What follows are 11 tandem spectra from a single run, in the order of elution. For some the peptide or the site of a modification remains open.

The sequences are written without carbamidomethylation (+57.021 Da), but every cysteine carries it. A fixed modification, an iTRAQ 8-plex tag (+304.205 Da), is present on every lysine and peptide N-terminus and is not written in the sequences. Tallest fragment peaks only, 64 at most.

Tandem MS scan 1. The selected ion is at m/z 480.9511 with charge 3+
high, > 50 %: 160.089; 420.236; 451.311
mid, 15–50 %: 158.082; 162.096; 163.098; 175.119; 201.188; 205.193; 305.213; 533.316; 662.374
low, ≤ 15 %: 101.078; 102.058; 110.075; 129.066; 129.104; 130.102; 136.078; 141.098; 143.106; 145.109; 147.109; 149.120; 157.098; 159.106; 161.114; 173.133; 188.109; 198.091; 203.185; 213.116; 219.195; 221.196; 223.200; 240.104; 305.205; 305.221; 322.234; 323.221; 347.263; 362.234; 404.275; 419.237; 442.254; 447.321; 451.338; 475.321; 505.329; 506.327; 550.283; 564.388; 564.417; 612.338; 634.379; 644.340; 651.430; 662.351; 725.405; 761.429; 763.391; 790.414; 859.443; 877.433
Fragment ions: 451.311 y1+; 564.388 y2+; 651.430 y3+; 420.236 b1+; 533.316 b2+; 662.351 b3+; 790.414 b4+; 877.433 b5+; 644.340 b3-H2O+; 859.443 b5-H2O+; 505.329 a2+
Hits:
  DIEQSIK	about even, 55%
  DLEQSIK	less likely, 30%
  DIEQSLK	less likely, 10%

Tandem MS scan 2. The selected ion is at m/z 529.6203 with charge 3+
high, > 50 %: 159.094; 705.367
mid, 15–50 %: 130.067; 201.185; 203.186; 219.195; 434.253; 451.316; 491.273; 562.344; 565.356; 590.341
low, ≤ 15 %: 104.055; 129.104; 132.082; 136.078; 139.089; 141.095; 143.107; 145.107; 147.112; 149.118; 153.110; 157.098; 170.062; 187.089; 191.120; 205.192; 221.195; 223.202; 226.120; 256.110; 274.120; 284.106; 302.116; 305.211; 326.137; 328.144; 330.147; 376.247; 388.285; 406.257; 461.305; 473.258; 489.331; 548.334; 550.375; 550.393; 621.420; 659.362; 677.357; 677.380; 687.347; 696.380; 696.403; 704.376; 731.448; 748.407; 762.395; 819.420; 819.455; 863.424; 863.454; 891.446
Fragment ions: 451.316 y1+; 565.356 y2+; 696.403 y3+; 434.253 b1+; 491.273 b2+; 590.341 b3+; 705.367 b4+; 891.446 b5+; 548.334 y2-NH3+; 473.258 b2-H2O+; 406.257 a1+; 562.344 a3+; 863.454 a5+; 305.211 whole tag
Hits:
  EGVDWMNK	highly likely, 90%

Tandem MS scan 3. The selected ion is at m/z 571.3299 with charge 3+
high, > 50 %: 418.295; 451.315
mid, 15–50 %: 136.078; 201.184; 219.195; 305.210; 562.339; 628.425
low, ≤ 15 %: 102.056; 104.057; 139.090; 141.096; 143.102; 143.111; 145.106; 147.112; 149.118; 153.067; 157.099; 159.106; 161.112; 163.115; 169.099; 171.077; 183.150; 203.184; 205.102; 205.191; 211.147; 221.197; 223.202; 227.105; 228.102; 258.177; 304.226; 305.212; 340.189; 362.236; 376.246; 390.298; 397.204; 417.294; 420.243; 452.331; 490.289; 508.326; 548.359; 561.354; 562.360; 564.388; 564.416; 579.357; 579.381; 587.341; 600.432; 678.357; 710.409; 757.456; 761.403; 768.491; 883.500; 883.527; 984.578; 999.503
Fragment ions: 451.315 y1+; 579.381 y2+; 710.409 y3+; 418.295 b1+; 628.425 b3+; 562.360 y2-NH3+; 883.527 b6-H2O+; 984.578 b7-H2O+; 390.298 a1+; 600.432 a3+; 397.204 internal-PLEG; 305.210 whole tag
Hits:
  LPLEGSTMQK	almost certain, 99%

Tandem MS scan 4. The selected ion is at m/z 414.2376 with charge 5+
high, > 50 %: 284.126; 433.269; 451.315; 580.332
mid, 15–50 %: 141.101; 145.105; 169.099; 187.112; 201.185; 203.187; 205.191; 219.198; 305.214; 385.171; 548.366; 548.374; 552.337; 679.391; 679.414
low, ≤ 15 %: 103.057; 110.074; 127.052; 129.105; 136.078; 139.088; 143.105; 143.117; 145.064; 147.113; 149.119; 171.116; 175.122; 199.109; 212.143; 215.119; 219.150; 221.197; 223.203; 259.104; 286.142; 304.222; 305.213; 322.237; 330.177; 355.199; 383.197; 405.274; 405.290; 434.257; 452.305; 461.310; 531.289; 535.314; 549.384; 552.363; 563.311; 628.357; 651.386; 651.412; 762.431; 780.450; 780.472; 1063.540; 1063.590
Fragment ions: 451.315 y1+; 548.374 y2+; 433.269 b1+; 580.332 b2+; 679.414 b3+; 780.450 b4+; 1063.590 b7+; 563.311 b2-NH3+; 762.431 b4-H2O+; 405.274 a1+; 552.337 a2+; 651.412 a3+; 259.104 internal-SGN; 385.171 internal-TPAD; 305.213 whole tag
Hits:
  QFVTPADVVSGNPK	almost certain, 99%

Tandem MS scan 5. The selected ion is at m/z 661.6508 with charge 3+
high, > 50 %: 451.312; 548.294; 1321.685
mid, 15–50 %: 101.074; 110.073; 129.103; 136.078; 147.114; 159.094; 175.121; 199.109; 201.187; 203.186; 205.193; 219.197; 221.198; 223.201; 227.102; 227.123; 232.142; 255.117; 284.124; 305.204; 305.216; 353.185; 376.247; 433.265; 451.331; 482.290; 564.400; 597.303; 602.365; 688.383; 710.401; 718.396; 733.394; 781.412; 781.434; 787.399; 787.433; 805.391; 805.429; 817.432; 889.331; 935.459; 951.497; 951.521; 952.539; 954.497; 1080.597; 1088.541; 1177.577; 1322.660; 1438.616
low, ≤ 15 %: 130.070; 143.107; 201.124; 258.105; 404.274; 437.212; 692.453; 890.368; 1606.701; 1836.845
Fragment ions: 175.121 y1+; 602.365 y6+; 733.394 y7+; 1438.616 b9+; 1606.701 b11-H2O+; 159.094 immonium W
Hits:
  EDRDDEWMGVSLAR	highly likely, 90%

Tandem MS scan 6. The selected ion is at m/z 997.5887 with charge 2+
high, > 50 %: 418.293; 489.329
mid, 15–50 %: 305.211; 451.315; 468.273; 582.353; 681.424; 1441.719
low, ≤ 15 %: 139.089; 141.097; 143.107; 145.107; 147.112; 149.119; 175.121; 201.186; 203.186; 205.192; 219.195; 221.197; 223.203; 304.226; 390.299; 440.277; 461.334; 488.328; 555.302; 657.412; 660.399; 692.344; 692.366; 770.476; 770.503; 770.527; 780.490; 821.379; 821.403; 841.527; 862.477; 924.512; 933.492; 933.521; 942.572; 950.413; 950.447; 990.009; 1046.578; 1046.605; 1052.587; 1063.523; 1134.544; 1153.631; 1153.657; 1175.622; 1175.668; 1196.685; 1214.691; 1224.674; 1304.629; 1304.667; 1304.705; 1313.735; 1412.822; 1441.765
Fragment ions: 451.315 y1+; 582.353 y2+; 681.424 y3+; 780.490 y4+; 1052.587 y7+; 1153.657 y8+; 1224.674 y9+; 418.293 b1+; 489.329 b2+; 657.412 b4+; 770.503 b5+; 841.527 b6+; 942.572 b7+; 1214.691 b10+; 1313.735 b11+; 1412.822 b12+; 1196.685 b10-H2O+; 390.299 a1+; 461.334 a2+; 305.211 whole tag
Hits:
  LAPALATGNTVVMK	almost certain, 99%
Further peaks fit a co-eluting peptide: YSHEEIAMATVTALR, charge 2, m/z 998.52; its peaks: 555.302 b2+; 660.399 y6+; 821.403 b4+; 862.477 y8+; 950.447 b5+; 1063.523 b6+; 1304.667 y12+

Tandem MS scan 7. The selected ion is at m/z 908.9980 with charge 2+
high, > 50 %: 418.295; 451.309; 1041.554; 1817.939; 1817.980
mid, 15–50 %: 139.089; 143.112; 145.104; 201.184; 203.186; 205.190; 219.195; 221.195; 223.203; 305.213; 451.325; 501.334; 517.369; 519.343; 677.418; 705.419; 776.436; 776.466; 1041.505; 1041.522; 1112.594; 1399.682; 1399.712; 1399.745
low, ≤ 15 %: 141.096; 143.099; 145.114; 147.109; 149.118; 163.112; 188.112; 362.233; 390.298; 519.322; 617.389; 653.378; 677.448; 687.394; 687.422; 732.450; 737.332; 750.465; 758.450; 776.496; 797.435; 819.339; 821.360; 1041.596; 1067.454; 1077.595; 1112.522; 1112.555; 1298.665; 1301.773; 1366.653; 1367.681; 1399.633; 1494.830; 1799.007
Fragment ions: 451.325 y1+; 653.378 y3+; 797.435 y5+; 1041.554 y7+; 1112.594 y8+; 1298.665 y9+; 1399.712 y10+; 418.295 b1+; 519.343 b2+; 705.419 b3+; 776.466 b4+; 1077.595 b7+; 501.334 b2-H2O+; 687.422 b3-H2O+; 758.450 b4-H2O+; 390.298 a1+; 677.418 a3+; 305.213 whole tag
Hits:
  ITWAPFGSSDK	almost certain, 99%

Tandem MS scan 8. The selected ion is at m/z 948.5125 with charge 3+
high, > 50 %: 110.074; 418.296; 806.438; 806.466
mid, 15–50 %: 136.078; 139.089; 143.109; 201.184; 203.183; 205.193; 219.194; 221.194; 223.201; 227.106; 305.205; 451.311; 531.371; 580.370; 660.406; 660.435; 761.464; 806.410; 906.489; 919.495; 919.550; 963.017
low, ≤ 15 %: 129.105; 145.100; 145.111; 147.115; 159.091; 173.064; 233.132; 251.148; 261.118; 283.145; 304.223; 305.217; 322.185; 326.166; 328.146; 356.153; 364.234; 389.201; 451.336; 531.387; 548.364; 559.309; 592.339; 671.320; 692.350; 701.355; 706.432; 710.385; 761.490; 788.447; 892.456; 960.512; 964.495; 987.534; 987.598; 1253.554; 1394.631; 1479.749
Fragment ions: 451.311 y1+; 580.370 y2+; 806.466 y4+; 919.550 y5+; 418.296 b1+; 531.387 b2+; 660.435 b3+; 761.464 b4+; 906.489 b14++; 963.017 b15++; 788.447 y4-H2O+; 110.074 immonium H; 305.217 whole tag
Hits:
  ILETPETLESADAHLIPEEK	highly likely, 90%

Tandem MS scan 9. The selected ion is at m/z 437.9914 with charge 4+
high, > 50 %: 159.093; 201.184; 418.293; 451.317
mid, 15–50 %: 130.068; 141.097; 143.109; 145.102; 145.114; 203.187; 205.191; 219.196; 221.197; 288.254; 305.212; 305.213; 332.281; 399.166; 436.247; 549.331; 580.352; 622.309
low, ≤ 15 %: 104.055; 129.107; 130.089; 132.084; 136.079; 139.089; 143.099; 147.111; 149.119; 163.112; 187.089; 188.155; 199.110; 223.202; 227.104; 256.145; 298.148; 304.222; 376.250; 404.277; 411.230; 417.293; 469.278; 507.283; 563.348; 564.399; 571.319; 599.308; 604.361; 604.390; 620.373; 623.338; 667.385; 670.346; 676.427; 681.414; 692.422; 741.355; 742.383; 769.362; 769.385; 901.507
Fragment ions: 451.317 y1+; 580.352 y2+; 681.414 y3+; 436.247 b1+; 507.283 b2+; 622.309 b3+; 769.385 b4+; 159.093 immonium W
Hits:
  MADFWLTEK	almost certain, 99%

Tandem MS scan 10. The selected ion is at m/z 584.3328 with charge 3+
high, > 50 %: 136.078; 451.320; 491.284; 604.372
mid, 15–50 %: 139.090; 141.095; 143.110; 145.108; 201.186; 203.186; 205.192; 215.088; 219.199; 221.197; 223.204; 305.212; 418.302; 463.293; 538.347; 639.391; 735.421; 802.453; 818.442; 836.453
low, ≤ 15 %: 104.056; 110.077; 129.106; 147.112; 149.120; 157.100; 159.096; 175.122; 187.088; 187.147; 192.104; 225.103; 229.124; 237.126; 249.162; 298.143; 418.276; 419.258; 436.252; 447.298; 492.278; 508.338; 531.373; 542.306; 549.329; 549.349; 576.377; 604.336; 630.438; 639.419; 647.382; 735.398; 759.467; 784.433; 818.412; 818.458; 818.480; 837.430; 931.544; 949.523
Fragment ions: 451.320 y1+; 538.347 y2+; 639.391 y3+; 802.453 y4+; 491.284 b1+; 604.372 b2+; 735.421 b3+; 836.453 b4+; 949.523 b5+; 784.433 y4-H2O+; 818.458 b4-H2O+; 931.544 b5-H2O+; 463.293 a1+; 576.377 a2+; 136.078 immonium Y; 305.212 whole tag
Hits:
  WIMTLYTSK	almost certain, 99%

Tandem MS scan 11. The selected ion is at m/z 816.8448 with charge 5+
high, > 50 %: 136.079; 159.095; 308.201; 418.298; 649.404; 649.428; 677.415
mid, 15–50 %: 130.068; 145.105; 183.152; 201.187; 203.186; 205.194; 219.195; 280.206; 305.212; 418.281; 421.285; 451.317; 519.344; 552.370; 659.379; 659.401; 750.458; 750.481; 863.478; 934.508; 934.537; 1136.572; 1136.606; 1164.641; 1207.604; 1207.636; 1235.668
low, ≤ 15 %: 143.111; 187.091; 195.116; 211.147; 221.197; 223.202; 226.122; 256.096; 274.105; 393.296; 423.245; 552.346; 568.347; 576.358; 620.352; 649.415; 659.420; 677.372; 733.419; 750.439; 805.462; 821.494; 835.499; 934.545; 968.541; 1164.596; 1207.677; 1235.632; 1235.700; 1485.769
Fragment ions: 451.317 y1+; 552.370 y2+; 649.415 y3+; 750.458 y4+; 821.494 y5+; 418.298 b1+; 519.344 b2+; 576.358 b3+; 677.415 b4+; 863.478 b5+; 934.537 b6+; 1136.572 b8+; 1207.636 b9+; 659.401 b4-H2O+; 835.499 a5+; 274.105 internal-ASD; 568.347 internal-PPIIF; 305.212 whole tag
Hits:
  LTGTWASDAYSPQGLRPVVSTEAPPIIFATPTK	highly likely, 90%

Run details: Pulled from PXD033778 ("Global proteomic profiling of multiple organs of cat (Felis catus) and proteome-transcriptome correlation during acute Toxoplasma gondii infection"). organism=Felis catus. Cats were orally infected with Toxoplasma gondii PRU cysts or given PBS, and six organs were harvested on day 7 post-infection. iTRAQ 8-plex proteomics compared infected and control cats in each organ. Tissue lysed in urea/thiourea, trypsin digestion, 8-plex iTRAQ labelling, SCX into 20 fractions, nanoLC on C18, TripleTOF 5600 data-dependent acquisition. Experimental condition: time: 7 days post-infection. The protein sample was treated with trypsin for digestion. Mass spectrometer used: TripleTOF 5600.